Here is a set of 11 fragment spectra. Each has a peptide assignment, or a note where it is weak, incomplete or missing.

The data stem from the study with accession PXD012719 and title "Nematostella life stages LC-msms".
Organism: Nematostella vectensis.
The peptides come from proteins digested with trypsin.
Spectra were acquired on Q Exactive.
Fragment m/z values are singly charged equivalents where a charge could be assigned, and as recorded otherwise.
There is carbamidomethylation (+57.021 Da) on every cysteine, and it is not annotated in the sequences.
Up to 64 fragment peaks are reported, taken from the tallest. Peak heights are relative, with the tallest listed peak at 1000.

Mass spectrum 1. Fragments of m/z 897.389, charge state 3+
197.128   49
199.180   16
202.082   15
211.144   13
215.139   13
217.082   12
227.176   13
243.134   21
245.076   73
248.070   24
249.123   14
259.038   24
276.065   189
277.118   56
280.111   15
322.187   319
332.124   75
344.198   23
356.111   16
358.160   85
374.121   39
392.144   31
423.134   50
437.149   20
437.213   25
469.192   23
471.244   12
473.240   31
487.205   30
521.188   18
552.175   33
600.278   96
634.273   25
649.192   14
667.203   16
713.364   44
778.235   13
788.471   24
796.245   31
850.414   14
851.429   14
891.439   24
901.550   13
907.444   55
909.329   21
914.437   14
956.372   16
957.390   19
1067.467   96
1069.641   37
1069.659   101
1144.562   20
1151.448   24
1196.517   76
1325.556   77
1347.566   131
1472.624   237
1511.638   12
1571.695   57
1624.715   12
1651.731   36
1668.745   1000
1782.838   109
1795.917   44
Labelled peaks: 322.187 -> y2, 437.213 -> y3, 600.278 -> y4, 713.364 -> y5, 850.414 -> y6, 907.444 -> y7, 1067.467 -> y8, 1196.517 -> y9, 1325.556 -> y10, 1472.624 -> y11, 1571.695 -> y12, 1668.745 -> y13, 276.065 -> b2, 423.134 -> b3, 552.175 -> b4, 667.203 -> b5, 796.245 -> b6, 909.329 -> b7, 1651.731 -> y13-17, 649.192 -> b5-18, 778.235 -> b6-18, 248.070 -> a2, 197.128 -> PV internal, 199.180 -> LI-28 internal, 211.144 -> IP internal, 215.139 -> EL-28 internal, 217.082 -> ED-28 internal, 227.176 -> LI internal, 243.134 -> EL internal, 245.076 -> ED internal, 249.123 -> FE-28 internal, 277.118 -> FE internal, 344.198 -> PVF internal, 356.111 -> EDE-18 internal, 358.160 -> DEL internal, 374.121 -> EDE internal, 392.144 -> FED internal, 437.149 -> CFE internal, 471.244 -> DELI internal, 473.240 -> PVFE internal, 487.205 -> EDEL internal, 521.188 -> FEDE internal
Proposed peptide: DCFEDELIPVFEECGHIYDFR, very strong, 99%
PTMs: only the fixed ones
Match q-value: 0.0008
Protein's organism: Nematostella vectensis

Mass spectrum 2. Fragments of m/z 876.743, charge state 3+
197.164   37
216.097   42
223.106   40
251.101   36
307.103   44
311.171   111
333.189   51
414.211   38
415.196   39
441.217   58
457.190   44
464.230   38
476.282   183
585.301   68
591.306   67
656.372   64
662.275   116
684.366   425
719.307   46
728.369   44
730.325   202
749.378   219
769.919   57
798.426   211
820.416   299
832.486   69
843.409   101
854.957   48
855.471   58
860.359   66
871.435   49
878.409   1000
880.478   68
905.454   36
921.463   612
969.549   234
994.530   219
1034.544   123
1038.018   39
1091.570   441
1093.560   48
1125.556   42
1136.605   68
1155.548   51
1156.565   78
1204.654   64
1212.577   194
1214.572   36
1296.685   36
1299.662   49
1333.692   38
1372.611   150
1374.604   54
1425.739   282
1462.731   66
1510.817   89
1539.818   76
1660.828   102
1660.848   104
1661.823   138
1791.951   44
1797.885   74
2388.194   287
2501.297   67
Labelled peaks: 441.217 -> y3, 730.325 -> y6, 843.409 -> y7, 1155.548 -> y10, 1212.577 -> y11, 1372.611 -> y12, 585.301 -> b5, 684.366 -> b6, 880.478 -> b8, 994.530 -> b9, 1125.556 -> b10, 656.372 -> a6
Proposed peptide: RIDEAVPVNMMCGPSQLGTMHER, very strong, 99%
PTMs: only the fixed ones
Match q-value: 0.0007
Protein's organism: Nematostella vectensis

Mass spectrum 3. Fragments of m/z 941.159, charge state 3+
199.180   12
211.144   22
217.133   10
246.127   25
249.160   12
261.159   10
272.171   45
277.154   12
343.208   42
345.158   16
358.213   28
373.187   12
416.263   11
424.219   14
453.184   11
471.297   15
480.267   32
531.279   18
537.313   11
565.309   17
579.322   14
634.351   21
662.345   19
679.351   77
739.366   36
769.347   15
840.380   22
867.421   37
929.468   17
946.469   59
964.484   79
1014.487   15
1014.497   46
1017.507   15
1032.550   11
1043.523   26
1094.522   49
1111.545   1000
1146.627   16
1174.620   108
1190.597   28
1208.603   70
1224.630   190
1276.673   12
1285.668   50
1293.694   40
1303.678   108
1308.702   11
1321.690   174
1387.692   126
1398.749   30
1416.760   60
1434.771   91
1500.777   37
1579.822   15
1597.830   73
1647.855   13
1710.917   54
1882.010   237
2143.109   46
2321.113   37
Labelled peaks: 272.171 -> y2, 343.208 -> y3, 480.267 -> y4, 739.366 -> y6, 867.421 -> y7, 1014.497 -> y8, 1111.545 -> y9, 1224.630 -> y10, 1387.692 -> y11, 1500.777 -> y12, 1647.855 -> y13, 2143.109 -> y18, 565.309 -> b5, 679.351 -> b6, 964.484 -> b9, 1174.620 -> b11, 1321.690 -> b12, 1434.771 -> b13, 1597.830 -> b14, 1710.917 -> b15, 1094.522 -> y9-17, 946.469 -> b9-18, 1043.523 -> b10-18, 1303.678 -> b12-18, 1416.760 -> b13-18, 1579.822 -> b14-18, 199.180 -> a2, 537.313 -> a5, 1146.627 -> a11, 1293.694 -> a12, 211.144 -> PL internal, 249.160 -> LY-28 internal, 261.159 -> LF internal, 277.154 -> LY internal, 358.213 -> PLF internal, 373.187 -> PFQ internal, 453.184 -> SNHN internal, 471.297 -> PLFL internal, 769.347 -> PFQCVH internal
Proposed peptide: IISNHNPSTPLFLYLPFQCVHAPR, very strong, 99%
PTMs: only the fixed ones
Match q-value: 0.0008
Protein's organism: Nematostella vectensis

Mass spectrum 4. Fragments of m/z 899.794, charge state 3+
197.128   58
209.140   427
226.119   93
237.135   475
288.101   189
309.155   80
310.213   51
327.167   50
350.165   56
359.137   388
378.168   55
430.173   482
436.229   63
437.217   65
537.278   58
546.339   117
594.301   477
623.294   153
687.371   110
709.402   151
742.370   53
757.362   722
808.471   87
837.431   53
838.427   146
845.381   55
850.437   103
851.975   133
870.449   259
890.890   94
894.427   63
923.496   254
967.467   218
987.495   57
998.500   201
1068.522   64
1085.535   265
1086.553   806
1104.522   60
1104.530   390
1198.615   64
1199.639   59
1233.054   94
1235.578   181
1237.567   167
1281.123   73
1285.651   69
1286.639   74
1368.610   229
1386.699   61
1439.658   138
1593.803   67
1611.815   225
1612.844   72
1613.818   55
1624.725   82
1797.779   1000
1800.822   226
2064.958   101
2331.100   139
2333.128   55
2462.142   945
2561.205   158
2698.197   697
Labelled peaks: 436.229 -> y3, 537.278 -> y4, 594.301 -> y5, 757.362 -> y6, 870.449 -> y7, 998.500 -> y8, 1085.535 -> y9, 1198.615 -> y10, 1285.651 -> y11, 1386.699 -> y12, 1611.815 -> y15, 237.135 -> b2, 546.339 -> b5, 709.402 -> b6, 808.471 -> b7, 923.496 -> b8, 1086.553 -> b9, 1612.844 -> b15, 850.437 -> b16^2, 1593.803 -> y15-18, 209.140 -> a2, 197.128 -> VP internal, 226.119 -> PGA internal, 310.213 -> PVI internal, 327.167 -> PGAT internal, 378.168 -> YVD internal, 687.371 -> PVIYVD internal
Proposed peptide: HVPVIYVDYPGATSLSQIYGTFNR, very strong, 99%
PTMs: none
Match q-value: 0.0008
Protein's organism: Nematostella vectensis

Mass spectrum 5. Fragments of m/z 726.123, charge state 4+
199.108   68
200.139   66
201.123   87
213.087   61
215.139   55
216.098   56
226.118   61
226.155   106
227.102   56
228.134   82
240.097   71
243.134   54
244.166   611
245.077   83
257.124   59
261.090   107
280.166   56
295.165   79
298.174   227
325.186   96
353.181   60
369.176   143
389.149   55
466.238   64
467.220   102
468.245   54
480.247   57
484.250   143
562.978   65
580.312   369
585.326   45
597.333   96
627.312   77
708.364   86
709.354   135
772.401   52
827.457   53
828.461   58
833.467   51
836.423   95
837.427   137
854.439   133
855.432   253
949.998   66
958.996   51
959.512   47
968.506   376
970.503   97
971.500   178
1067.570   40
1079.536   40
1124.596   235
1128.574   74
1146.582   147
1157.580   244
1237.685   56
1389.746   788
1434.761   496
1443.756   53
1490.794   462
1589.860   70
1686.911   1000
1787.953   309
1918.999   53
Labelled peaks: 244.166 -> y2, 833.467 -> y7, 1389.746 -> y12, 1490.794 -> y13, 1589.860 -> y14, 1686.911 -> y15, 562.978 -> y15^3, 1787.953 -> y16, 958.996 -> y17^2, 257.124 -> b3, 484.250 -> b5, 597.333 -> b6, 854.439 -> b8, 226.155 -> y2-18, 949.998 -> y17-18^2, 1079.536 -> y19-18^2, 240.097 -> b3-17, 353.181 -> b4-17, 466.238 -> b5-18, 467.220 -> b5-17, 580.312 -> b6-17, 708.364 -> b7-18, 709.354 -> b7-17, 836.423 -> b8-18, 199.108 -> TP internal, 200.139 -> LN-28 internal, 201.123 -> VT internal, 215.139 -> LE-28 internal, 227.102 -> PE internal, 228.134 -> LN internal, 243.134 -> LE internal, 261.090 -> ME internal, 280.166 -> TPV-18 internal, 298.174 -> TPV internal, 389.149 -> EQM internal
Proposed peptide: QGALNLEQMETPVTPEAMKELFSIPK, strong, 90%
PTMs: none
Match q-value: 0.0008
Protein's organism: Nematostella vectensis

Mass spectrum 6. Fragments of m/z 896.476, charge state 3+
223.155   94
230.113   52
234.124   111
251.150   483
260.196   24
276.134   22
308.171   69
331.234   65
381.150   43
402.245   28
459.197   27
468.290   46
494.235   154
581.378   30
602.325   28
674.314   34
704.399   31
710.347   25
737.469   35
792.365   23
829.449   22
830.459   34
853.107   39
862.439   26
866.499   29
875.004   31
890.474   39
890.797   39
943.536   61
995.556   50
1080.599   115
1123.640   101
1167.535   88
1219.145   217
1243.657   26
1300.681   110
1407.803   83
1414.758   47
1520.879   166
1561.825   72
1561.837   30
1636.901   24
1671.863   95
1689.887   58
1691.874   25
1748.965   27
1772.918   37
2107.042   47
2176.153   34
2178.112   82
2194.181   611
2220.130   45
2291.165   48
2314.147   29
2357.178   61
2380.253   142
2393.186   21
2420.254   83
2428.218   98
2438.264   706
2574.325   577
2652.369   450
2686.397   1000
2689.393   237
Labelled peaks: 260.196 -> y2, 331.234 -> y3, 468.290 -> y4, 581.378 -> y5, 737.469 -> y7, 866.499 -> y8, 995.556 -> y9, 1123.640 -> y10, 1407.803 -> y14, 704.399 -> y14^2, 1520.879 -> y15, 1748.965 -> y17, 875.004 -> y17^2, 2194.181 -> y21, 2380.253 -> y23, 1219.145 -> y24^2, 2574.325 -> y25, 251.150 -> b2, 308.171 -> b3, 494.235 -> b5, 792.365 -> b8, 1167.535 -> b11, 2107.042 -> b21, 2220.130 -> b22, 2357.178 -> b23, 2428.218 -> b24, 2176.153 -> y21-18, 2420.254 -> y24-17, 223.155 -> a2, 890.474 -> prec-18^3, 890.797 -> prec-17^3, 381.150 -> HGGE internal, 674.314 -> PSNFLD internal
Proposed peptide: LHGGEPSNFLDLGGGIKEEGVLHALK, very strong, 99%
PTMs: none
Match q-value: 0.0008
Protein's organism: Nematostella vectensis

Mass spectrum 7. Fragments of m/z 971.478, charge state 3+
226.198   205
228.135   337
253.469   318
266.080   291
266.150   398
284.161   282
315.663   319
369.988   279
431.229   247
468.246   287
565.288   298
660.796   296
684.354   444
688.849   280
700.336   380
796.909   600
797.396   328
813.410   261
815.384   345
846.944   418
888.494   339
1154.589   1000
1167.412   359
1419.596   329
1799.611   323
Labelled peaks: 468.246 -> y4, 700.336 -> y6, 813.410 -> y7, 1154.589 -> y10, 684.354 -> b7, 815.384 -> b8, 797.396 -> b8-18, 284.161 -> a3
Proposed peptide: VDPSVSVMCDVQNTLINNLIMTYGTK, weak, 60%; none of these, weak, 40%

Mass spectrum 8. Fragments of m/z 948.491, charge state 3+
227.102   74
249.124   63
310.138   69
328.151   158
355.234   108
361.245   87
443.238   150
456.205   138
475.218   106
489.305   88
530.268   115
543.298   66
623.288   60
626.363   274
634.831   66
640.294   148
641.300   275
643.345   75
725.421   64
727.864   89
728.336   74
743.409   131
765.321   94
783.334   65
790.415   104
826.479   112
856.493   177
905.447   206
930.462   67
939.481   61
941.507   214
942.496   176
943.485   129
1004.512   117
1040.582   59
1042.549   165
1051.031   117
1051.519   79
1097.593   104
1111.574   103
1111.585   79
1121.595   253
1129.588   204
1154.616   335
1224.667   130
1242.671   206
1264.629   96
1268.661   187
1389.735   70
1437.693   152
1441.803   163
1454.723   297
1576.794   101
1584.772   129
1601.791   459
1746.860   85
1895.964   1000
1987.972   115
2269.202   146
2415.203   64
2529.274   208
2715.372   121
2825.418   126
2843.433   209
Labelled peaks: 361.245 -> y3, 489.305 -> y4, 626.363 -> y5, 826.479 -> y7, 941.507 -> y8, 1040.582 -> y9, 1097.593 -> y10, 1154.616 -> y11, 1268.661 -> y12, 634.831 -> y12^2, 1454.723 -> y14, 727.864 -> y14^2, 1601.791 -> y15, 1987.972 -> y19, 1051.031 -> y20^2, 2529.274 -> y24, 2715.372 -> y25, 543.298 -> b4, 743.409 -> b6, 856.493 -> b7, 1042.549 -> b9, 1129.588 -> b10, 1242.671 -> b11, 1389.735 -> b12, 1746.860 -> b16, 1437.693 -> y14-17, 1584.772 -> y15-17, 1111.574 -> b10-18, 1224.667 -> b11-18
Proposed peptide: KWIDTVLGESIFGENGGVDTVHQTLK, very strong, 99%
PTMs: none
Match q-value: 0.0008
Protein's organism: Nematostella vectensis

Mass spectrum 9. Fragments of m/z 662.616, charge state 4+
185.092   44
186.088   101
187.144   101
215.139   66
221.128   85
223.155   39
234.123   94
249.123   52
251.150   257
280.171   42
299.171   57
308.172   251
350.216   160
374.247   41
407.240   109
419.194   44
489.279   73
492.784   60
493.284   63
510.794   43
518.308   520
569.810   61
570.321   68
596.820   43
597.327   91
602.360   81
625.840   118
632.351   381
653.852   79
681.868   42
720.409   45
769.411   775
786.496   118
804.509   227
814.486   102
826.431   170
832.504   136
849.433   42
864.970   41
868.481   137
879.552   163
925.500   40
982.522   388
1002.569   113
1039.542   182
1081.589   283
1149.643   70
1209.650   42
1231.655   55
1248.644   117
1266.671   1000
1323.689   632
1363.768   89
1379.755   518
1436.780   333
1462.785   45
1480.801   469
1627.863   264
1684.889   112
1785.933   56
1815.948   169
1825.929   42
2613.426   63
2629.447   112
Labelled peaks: 510.794 -> y9^2, 769.411 -> y13^2, 826.431 -> y14^2, 1363.768 -> b12, 1627.863 -> b14, 1684.889 -> b15, 1785.933 -> b16, 1002.569 -> y9-18, 1266.671 -> y11-18
Proposed peptide: VVLGRPSWTNPRTYGTEKTFPLK, strong, 90%
PTMs: none
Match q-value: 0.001
Protein's organism: Nematostella vectensis

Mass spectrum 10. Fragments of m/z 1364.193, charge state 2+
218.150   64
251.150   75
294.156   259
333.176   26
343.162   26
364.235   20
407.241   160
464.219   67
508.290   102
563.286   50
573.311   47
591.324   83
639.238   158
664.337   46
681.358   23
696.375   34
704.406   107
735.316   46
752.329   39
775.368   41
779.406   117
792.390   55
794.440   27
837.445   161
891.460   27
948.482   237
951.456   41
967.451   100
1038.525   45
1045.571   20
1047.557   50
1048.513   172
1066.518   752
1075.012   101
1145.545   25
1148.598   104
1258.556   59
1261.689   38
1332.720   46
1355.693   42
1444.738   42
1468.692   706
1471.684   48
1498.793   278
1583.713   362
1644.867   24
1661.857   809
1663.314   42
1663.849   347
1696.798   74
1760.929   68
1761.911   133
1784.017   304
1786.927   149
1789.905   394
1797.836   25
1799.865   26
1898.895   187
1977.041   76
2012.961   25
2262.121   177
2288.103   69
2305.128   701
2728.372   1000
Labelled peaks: 218.150 -> y2, 333.176 -> y3, 464.219 -> y4, 563.286 -> y5, 664.337 -> y6, 792.390 -> y7, 891.460 -> y8, 948.482 -> y9, 1047.557 -> y10, 1148.598 -> y11, 1261.689 -> y12, 1332.720 -> y13, 1661.857 -> y16, 1760.929 -> y17, 639.238 -> b5, 752.329 -> b6, 967.451 -> b8, 1066.518 -> b9, 775.368 -> y7-17, 1048.513 -> b9-18, 1761.911 -> b16-18, 1038.525 -> a9, 1355.693 -> prec-17^2, 343.162 -> NDI internal
Proposed peptide: FFDNDISKVPTMALTVGVQTVMDAK, very strong, 99%
PTMs: none
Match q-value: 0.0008
Protein's organism: Nematostella vectensis

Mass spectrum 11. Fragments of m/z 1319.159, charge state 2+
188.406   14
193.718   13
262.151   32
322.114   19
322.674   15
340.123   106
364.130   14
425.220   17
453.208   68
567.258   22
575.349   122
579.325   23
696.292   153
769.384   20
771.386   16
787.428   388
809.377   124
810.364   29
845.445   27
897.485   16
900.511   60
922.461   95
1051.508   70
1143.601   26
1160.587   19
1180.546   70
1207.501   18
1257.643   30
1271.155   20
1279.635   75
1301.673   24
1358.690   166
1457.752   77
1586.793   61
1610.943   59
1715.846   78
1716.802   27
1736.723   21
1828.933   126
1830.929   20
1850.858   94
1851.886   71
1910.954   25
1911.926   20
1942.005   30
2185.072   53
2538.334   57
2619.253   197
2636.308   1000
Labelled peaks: 262.151 -> y2, 575.349 -> y5, 787.428 -> y7, 900.511 -> y8, 1143.601 -> y10, 1257.643 -> y11, 1358.690 -> y12, 1457.752 -> y13, 1586.793 -> y14, 1715.846 -> y15, 1828.933 -> y16, 1942.005 -> y17, 2185.072 -> y19, 340.123 -> b3, 453.208 -> b4, 567.258 -> b5, 696.292 -> b6, 809.377 -> b7, 922.461 -> b8, 1051.508 -> b9, 1180.546 -> b10, 1850.858 -> b16, 322.114 -> b3-18
Proposed peptide: DSHINEILEEVTNNEIPDTLVSR, very strong, 99%
PTMs: none
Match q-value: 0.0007
Protein's organism: Nematostella vectensis